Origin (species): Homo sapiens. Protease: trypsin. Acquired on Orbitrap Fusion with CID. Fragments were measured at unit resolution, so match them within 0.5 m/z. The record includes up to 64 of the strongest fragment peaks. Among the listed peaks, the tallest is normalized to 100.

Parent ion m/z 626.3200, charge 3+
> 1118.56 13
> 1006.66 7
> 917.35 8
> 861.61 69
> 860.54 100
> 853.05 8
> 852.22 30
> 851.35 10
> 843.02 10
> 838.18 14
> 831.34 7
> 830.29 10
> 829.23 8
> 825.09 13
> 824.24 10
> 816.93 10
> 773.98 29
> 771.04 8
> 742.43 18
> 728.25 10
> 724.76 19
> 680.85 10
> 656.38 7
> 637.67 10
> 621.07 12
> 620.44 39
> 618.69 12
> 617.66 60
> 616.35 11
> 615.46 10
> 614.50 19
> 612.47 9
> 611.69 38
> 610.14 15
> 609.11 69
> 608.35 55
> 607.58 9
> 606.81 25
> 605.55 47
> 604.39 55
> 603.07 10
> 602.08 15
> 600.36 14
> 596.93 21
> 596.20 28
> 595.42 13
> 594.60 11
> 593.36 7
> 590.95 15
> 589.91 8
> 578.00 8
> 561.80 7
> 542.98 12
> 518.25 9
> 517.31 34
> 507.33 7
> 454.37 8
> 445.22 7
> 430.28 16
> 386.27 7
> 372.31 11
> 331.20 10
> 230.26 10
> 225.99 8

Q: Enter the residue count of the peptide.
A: Residue count: 15.

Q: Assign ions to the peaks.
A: 507.33 y4, 604.39 y5 +P, 680.85 y12(2+), 454.37 y12(3+), 773.98 y14(2+) +VS, 331.20 b1 +[+229.1629]-T, 430.28 b2 +V, 517.31 b3 +S, 614.50 b4 +P, 742.43 b5 +Q, 637.67 b10(2+), 852.22 b14(2+), 843.02 b14-H2O(2+), 620.44 precursor-H2O(3+), 518.25 b3 13C, 615.46 b4 13C

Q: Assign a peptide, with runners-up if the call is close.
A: [+229.1629]-TVSPQSNSSRPTC[+57.0215]AR
Confidence: 99%
Lower-ranked matches: nothing close